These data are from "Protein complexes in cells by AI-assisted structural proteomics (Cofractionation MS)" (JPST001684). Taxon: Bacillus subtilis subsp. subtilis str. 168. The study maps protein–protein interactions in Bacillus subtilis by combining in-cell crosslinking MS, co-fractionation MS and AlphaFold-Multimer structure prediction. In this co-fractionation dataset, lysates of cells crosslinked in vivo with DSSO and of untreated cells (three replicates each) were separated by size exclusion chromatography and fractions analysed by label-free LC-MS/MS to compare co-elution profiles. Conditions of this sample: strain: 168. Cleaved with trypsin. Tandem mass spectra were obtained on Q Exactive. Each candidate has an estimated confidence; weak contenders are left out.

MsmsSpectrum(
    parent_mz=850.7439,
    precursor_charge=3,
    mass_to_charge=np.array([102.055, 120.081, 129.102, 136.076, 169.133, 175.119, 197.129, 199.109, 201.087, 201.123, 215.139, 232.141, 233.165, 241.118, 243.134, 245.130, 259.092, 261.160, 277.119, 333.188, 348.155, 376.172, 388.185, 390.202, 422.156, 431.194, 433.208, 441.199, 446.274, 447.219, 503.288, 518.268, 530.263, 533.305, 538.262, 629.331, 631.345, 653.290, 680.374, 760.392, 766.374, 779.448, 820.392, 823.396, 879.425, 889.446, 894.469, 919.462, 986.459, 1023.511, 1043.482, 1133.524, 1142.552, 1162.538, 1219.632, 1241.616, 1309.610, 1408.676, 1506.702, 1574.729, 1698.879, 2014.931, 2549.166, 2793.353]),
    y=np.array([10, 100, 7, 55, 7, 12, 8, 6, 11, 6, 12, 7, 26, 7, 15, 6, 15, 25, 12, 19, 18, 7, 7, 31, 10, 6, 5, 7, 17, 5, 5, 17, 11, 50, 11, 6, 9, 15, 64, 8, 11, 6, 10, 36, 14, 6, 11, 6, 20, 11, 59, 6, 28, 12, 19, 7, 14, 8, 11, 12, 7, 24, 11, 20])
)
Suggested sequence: unassigned
Measured neutral mass: 2549.210 Da